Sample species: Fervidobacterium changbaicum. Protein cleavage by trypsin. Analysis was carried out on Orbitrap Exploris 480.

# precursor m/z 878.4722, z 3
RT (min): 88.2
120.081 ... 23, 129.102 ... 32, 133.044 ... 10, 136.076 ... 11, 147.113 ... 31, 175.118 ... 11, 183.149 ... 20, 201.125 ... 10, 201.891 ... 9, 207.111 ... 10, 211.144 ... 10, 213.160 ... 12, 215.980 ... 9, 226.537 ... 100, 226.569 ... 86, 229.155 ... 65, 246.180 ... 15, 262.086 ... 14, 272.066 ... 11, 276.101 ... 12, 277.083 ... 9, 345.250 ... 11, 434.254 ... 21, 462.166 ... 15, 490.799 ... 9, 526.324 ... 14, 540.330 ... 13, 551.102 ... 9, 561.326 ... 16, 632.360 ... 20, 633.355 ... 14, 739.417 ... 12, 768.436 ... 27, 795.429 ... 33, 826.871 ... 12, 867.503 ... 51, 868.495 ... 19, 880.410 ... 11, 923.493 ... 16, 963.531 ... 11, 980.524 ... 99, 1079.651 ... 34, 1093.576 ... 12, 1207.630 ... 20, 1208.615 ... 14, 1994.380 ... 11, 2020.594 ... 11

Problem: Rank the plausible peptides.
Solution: KLANVQNVLVAEM(+15.99)NLGQYASEVVK, 99%

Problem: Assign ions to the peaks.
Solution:
| m/z | ion |
|---|---|
| 147.11 | y(1) +K |
| 246.18 | y(2) +V |
| 345.25 | y(3) +V |
| 561.33 | y(5) +SE |
| 632.36 | y(6) +A |
| 795.43 | y(7) +Y |
| 923.49 | y(8) +Q |
| 1093.58 | y(10) +LG |
| 1207.63 | y(11) +N |
| 526.32 | b(5) |
| 768.44 | b(7) +QN |
| 867.50 | b(8) +V |
| 434.25 | b(8)++ |
| 490.80 | b(9)++ +L |
| 1079.65 | b(10) +V |
| 540.33 | b(10)++ |
| 129.10 | y(1)-H2O |
| 229.16 | y(2)-NH3 |
| 213.16 | internal-VL |
| 262.09 | internal-M(+15.99)N |
| 277.08 | internal-EM(+15.99) |
| 462.17 | internal-AEM(+15.99)N |
| 136.08 | Y immonium |